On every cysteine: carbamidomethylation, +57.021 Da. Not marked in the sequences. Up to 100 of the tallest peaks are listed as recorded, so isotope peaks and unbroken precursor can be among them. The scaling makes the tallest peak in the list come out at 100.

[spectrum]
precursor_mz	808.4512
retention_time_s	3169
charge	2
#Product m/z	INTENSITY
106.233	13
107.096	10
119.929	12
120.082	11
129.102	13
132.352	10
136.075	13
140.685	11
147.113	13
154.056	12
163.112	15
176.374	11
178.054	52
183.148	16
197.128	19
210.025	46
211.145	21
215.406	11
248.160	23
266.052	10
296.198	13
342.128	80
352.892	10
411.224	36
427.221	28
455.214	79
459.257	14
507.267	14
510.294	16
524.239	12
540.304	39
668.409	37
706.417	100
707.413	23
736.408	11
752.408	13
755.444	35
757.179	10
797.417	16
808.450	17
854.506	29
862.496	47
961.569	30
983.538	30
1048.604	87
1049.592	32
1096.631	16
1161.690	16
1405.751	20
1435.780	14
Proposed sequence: LPEDISVGVPVVYTK - confident, 99%
Modified residues: none; Molecular formula: C75H122N16O23; Monoisotopic mass: 1614.8869 Da; Matched intensity: 57%; Order taken from the database: L1-P2, E3-D4, G8-V9, P10-V11
Marked peaks: 129.102 [y1-H2O+]; 136.075 [imm Y]; 147.113 [y1+]; 183.148 [a2+]; 197.128 [int. VP]; 211.145 [b2+]; 248.160 [y2+]; 296.198 [int. VPV]; 342.128 [int. PED]; 411.224 [y3+]; 427.221 [a4+]; 455.214 [b4+]; 459.257 [int. PVVY]; 510.294 [y4+]; 706.417 [y6+]; 707.413 [y6+ M+1]; 808.450 [parent++]; 862.496 [y8+]; 961.569 [y9+]; 1048.604 [y10+]; 1161.690 [y11+]; 1405.751 [y13+]

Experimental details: Proteins were proteolysed with trypsin. Recorded with HCD fragmentation (instrument: Q Exactive).